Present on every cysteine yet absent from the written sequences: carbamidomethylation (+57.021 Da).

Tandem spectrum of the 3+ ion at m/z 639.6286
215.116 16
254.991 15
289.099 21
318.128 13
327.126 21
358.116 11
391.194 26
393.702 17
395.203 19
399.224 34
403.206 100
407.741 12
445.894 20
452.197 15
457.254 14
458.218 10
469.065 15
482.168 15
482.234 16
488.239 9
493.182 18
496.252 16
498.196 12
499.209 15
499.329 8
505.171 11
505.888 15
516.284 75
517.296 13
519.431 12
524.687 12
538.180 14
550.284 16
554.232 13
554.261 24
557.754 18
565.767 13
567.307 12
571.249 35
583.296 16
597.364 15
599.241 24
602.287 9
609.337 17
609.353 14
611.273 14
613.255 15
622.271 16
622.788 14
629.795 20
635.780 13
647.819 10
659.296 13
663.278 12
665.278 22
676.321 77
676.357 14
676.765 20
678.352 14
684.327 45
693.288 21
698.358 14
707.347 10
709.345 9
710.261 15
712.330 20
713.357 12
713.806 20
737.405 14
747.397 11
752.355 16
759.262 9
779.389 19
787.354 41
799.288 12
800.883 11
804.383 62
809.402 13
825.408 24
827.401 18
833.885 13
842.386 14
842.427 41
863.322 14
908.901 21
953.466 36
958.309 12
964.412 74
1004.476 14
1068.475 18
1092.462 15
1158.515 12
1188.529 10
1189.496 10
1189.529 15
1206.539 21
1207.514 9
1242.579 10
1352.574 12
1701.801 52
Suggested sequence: TDTSGHILQCQCLGNGR - 99%
Modifications: only the fixed ones
Molecular formula: C75H125N27O28S2
Precursor error: +0.6 ppm
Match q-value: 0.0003
Source protein: Fibronectin (fn1b, A0A8C9ZX75)
Protein positions: 232-248
Peak labels: {"y4": 403.206, "y6": 676.321, "y5": 516.284, "y8": 964.412, "y7": 804.383, "a7": 684.327, "y7-NH3": 787.354, "b9": 953.466, "a6": 571.249, "b6": 599.241, "b8": 825.408, "b7": 712.330, "SGHI internal": 395.203, "y2-NH3": 215.116, "y9": 1092.462, "y15-NH3++": 842.386, "y6-NH3": 659.296, "b3": 318.128, "y10-NH3": 1188.529}

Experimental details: Proteolysis was carried out with trypsin. Data were collected on timsTOF Pro.